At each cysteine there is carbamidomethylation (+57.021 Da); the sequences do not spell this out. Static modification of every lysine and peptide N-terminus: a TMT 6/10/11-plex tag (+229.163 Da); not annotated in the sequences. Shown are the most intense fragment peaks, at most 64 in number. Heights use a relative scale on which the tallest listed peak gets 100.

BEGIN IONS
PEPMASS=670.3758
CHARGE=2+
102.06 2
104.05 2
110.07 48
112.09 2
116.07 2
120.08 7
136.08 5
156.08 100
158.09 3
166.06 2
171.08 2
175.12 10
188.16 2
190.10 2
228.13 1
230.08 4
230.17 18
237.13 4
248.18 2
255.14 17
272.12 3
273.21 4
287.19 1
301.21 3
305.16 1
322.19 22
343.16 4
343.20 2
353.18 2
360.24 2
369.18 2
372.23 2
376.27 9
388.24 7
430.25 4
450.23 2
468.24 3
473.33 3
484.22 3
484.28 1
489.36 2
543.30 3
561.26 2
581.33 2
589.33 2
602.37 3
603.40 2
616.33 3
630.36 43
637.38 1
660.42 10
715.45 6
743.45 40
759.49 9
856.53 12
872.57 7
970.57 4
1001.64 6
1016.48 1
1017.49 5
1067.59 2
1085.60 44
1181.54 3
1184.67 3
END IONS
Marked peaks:
* 102.06 = imm E
* 110.07 = imm H
* 156.08 = y1
* 228.13 = int(IN)
* 230.08 = int(ND)
* 230.17 = intact tag
* 237.13 = y2-H2O
* 255.14 = y2
* 287.19 = b1
* 343.16 = int(IND)
* 360.24 = a2
* 388.24 = b2
* 468.24 = y8-NH3(2+)
* 473.33 = a3
* 484.22 = y4
* 602.37 = a4
* 630.36 = b4
* 715.45 = a5
* 743.45 = b5
* 856.53 = b6
* 970.57 = b7
* 1067.59 = b8-H2O
* 1085.60 = b8
* 1184.67 = b9
Leading candidate: GTIEIINDVH - 0.99
Modified residues: only the fixed ones
Calculated monoisotopic mass: 1338.7346 Da
Precursor error: +1.8 ppm
Share of listed intensity explained: 70%
Protein match: 60S acidic ribosomal protein P0 (NEMVEDRAFT_v1g237425, A7SQ36)
Taxon: Nematostella vectensis
Specificity: one end was not made by the enzyme
Residues whose order the peaks leave open: I3-E4

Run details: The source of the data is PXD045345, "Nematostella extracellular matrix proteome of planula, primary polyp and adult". Sample: Nematostella vectensis. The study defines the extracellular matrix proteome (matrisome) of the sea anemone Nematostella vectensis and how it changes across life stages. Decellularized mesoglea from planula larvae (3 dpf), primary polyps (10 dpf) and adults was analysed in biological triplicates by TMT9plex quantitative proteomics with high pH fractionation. Sample conditions: material: decellularized mesoglea (extracellular matrix). Protein cleavage by trypsin. For these measurements the instrument was Q Exactive.